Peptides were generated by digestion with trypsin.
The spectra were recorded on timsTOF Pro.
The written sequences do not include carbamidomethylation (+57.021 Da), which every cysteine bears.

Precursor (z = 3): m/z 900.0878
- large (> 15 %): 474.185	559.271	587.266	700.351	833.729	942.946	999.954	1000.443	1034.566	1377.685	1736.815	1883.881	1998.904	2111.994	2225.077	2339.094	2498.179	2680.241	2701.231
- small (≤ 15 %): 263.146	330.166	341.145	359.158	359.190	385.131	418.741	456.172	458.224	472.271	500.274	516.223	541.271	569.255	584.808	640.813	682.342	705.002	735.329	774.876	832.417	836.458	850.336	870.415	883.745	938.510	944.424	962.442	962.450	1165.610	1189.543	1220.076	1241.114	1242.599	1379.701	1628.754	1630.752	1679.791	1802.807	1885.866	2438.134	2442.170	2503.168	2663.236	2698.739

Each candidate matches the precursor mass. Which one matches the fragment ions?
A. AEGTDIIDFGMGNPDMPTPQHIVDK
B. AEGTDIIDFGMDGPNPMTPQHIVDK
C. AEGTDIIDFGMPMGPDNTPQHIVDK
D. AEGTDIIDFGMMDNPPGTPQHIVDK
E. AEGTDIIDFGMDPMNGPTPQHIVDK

The answer is A, AEGTDIIDFGMGNPDMPTPQHIVDK.

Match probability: 99%
Fragment annotation:
330.166 TDI internal
341.145 b4-H2O
359.158 b4
418.741 y7 2+
456.172 b5-H2O
474.185 b5
559.271 a6
569.255 b6-H2O
587.266 b6
640.813 y11 2+
682.342 b7-H2O
700.351 b7
774.876 y14 2+
836.458 y7
944.424 b9-H2O
962.450 b9
999.954 y18 2+
1034.566 y9
1165.610 y10
1377.685 y12
1679.791 y15
1736.815 y16
1883.881 y17
1998.904 y18
2111.994 y19
2225.077 y20
2498.179 y23